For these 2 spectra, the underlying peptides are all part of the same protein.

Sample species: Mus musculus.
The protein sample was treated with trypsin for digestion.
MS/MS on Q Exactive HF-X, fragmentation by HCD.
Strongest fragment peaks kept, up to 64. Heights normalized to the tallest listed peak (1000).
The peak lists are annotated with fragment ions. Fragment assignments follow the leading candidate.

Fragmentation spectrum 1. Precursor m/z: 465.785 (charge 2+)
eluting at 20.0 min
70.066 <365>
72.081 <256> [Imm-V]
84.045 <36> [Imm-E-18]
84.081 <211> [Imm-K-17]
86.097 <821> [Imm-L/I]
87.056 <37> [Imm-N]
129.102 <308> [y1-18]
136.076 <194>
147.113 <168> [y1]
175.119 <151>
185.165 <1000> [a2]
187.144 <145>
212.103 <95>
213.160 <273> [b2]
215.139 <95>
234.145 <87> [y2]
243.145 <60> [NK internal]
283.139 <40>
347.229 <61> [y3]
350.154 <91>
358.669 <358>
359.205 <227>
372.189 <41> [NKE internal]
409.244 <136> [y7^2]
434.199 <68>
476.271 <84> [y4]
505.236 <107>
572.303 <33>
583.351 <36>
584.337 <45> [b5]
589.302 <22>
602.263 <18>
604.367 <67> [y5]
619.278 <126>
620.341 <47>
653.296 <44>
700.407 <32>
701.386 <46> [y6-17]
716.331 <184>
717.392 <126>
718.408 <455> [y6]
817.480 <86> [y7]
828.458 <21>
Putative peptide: LVNKELSK
ID confidence: 0.99
Lower-ranked matches: -
Another precursor seems to contribute: LTPNAGSDR (2+, m/z 465.74): 175.119 y1 | 215.139 b2 | 434.199 y4 | 505.236 y5 | 619.278 y6 | 716.331 y7

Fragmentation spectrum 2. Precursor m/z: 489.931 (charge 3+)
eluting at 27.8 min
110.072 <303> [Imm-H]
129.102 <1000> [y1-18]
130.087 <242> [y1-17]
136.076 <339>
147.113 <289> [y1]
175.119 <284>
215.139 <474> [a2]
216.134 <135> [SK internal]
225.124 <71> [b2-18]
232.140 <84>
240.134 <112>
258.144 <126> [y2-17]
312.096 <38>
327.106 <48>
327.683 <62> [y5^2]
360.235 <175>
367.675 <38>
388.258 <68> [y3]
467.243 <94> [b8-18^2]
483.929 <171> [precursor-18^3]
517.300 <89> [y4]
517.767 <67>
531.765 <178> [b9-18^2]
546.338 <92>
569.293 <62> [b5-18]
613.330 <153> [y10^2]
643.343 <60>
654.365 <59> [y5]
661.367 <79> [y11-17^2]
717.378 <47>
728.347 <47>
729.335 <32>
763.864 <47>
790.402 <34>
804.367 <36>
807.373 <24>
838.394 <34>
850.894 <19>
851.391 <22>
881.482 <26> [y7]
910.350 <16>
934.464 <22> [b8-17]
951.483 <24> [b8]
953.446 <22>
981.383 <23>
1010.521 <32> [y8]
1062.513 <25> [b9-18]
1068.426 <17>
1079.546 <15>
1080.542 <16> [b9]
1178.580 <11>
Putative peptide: ELSKELNHEIQK
ID confidence: 0.99
Lower-ranked matches: -

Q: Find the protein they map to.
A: Lysine-specific demethylase 2B (Kdm2b, Q6P1G2).

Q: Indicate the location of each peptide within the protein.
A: LVNKELSK (914-921), ELSKELNHEIQK (922-933).

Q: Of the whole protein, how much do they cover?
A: 2%, that is 20 of 1309 residues.